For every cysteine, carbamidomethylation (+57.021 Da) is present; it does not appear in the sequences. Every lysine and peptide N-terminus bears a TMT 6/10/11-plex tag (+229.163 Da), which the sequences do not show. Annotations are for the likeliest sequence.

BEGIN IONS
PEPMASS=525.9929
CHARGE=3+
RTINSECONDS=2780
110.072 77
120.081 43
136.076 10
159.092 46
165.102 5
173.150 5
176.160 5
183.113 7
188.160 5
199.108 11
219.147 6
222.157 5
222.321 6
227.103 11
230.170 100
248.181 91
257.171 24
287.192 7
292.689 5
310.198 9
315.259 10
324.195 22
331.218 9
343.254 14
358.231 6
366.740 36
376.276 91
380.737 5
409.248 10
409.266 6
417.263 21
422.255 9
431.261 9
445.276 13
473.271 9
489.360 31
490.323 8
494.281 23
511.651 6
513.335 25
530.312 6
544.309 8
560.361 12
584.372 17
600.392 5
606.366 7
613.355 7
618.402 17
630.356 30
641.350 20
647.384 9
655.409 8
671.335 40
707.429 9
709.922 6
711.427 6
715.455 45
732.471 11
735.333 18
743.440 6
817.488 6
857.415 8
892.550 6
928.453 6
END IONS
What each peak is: y(1) +K = 376.276, y(2) +I = 489.360, y(3) +E = 618.402, y(4) +P = 715.455, y(4)++ = 358.231, b(3) +RFN = 647.384, b(3)++ = 324.195, b(4)++ +I = 380.737, b(5)++ +T = 431.261, b(7)++ +PE = 544.309, y(3)-H2O = 600.392, b(3)-NH3 = 630.356, b(4)-NH3 = 743.440, b(5)-H2O++ = 422.255, immonium F = 120.081, cleaved tag = 230.170
Peptide: RFNITPEIK
Assignment confidence: almost certain
Mods: only the fixed ones | Calculated monoisotopic mass: 1574.9550 Da | Precursor mass error: +1.2 ppm | Bonds covered: 6 of 8 | Taxon: Mus musculus | Specificity: one end was not made by the enzyme

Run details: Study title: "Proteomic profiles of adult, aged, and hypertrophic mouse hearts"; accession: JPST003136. Derived from Mus musculus. Conditions of this sample: strain: C57BL/6J; material: heart left ventricle. Digestion: trypsin. Peptides were fragmented with HCD and the spectra were recorded on Q Exactive.